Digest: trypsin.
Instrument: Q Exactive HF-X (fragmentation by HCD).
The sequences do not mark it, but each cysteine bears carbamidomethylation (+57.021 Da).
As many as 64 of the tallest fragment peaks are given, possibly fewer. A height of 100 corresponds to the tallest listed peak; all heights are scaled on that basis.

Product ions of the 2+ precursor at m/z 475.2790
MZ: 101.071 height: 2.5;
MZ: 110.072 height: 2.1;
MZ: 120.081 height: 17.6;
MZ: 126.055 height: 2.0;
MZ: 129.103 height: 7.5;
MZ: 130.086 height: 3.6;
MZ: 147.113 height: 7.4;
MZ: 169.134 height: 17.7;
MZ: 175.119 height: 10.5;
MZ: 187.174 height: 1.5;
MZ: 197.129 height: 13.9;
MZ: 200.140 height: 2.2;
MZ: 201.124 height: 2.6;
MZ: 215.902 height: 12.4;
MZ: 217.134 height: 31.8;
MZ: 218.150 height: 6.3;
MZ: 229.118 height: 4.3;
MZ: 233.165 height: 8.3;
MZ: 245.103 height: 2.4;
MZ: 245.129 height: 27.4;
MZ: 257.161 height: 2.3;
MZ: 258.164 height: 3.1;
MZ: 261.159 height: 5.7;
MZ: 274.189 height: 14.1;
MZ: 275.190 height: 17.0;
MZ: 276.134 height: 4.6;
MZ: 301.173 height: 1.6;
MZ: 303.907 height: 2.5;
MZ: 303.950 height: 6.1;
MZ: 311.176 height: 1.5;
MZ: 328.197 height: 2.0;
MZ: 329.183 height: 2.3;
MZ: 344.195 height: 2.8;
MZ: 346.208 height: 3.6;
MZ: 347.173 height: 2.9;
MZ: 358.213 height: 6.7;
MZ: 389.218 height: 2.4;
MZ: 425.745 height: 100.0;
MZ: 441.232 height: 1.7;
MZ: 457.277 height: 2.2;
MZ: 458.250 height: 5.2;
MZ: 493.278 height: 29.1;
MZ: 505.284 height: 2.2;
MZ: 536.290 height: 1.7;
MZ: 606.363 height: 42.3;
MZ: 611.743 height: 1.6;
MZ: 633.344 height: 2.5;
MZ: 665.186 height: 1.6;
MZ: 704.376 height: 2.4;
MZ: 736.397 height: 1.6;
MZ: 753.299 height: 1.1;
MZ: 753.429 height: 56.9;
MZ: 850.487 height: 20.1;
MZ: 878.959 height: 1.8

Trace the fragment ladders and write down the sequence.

With m/z 475.2790 and charge 2+, the precursor has a neutral mass of 948.543 Da.

The y series is read from the C-terminus and starts from water plus a proton (19.018):
y1 147.113: +128.095 = K
y2 218.150: +71.037 = A
y3 346.208: +128.058 = Q
y4 493.278: +147.070 = F
y5 606.363: +113.085 = L/I
y6 753.429: +147.066 = F
y7 850.487: +97.058 = P
From the last y ion to the intact peptide (MH+): 99.06 = V

b series, N-terminal residue first, counted from a proton (1.007):
b2 197.129: +196.122 = a gap consistent with P + V
b3 344.195: +147.066 = F
b4 457.277: +113.082 = L/I

Peptide matched to the spectrum: VPFIFQAK, computed mass 948.543 Da. The mass differences alone cannot distinguish L from I.

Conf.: 99%
Fragment ions:
147.113	y_1
218.150	y_2
346.208	y_3
493.278	y_4
606.363	y_5
753.429	y_6
850.487	y_7
425.745	y_7++
197.129	b_2
344.195	b_3
457.277	b_4
129.103	y_1-H2O
130.086	y_1-NH3
200.140	y_2-H2O
201.124	y_2-NH3
328.197	y_3-H2O
329.183	y_3-NH3
736.397	y_6-NH3
169.134	a_2
217.134	internal PF-CO
233.165	internal FI-CO
245.129	internal PF
261.159	internal FI
276.134	internal FQ
347.173	internal FQA
358.213	internal PFI
389.218	internal IFQ
505.284	internal PFIF
536.290	internal FIFQ
633.344	internal PFIFQ
704.376	internal PFIFQA
101.071	imm. Q
120.081	imm. F